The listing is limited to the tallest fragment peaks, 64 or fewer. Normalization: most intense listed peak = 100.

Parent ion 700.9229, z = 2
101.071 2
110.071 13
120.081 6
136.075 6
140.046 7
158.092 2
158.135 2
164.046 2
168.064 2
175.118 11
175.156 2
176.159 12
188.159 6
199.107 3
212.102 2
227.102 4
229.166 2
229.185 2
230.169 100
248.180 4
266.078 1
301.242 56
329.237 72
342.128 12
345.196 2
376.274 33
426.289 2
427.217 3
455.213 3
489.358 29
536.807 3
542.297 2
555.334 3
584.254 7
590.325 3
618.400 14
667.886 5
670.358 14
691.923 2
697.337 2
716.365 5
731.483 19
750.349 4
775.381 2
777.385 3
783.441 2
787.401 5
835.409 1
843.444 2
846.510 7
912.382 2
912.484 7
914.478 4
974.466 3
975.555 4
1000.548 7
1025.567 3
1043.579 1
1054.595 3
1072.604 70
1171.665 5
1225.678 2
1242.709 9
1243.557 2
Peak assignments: y1 +K(+229.16) (376.274); y2 +I (489.358); y3 +E (618.400); y4 +I (731.483); y5 +D (846.510); y6 +E (975.555); y7 +P (1072.604); y7^2 (536.807); b1 +(+229.16)-V (329.237); b2 +P (426.289); b3 +E (555.334); b4 +D (670.358); b5 +I (783.441); b6 +E (912.484); b7 +I (1025.567); y7-H2O (1054.595); a1 (301.242); int(PE-CO) (199.107); int(PE) (227.102); int(PED) (342.128); int(PEDI) (455.213); int(PEDIE) (584.254); int(PEDIEI) (697.337); intact tag (230.169)
Best hit: (+229.16)-VPEDIEIK(+229.16)
P(correct): 0.99
Alternatives: none
Monoisotopic mass: 1399.8328 Da
Precursor error: -1.1 ppm
Share of listed intensity explained: 75%
Source protein: Ammonium transporter (NEMVEDRAFT_v1g81533, A7RH14)
Position in protein: 371-378
Species: Nematostella vectensis
Measured neutral mass: 1399.831 Da
Stretches of unproven order: none

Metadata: This one is from Nematostella vectensis. Sample conditions: material: decellularized mesoglea (extracellular matrix). Enzyme used for proteolysis: trypsin. What were the spectra measured on? Q Exactive.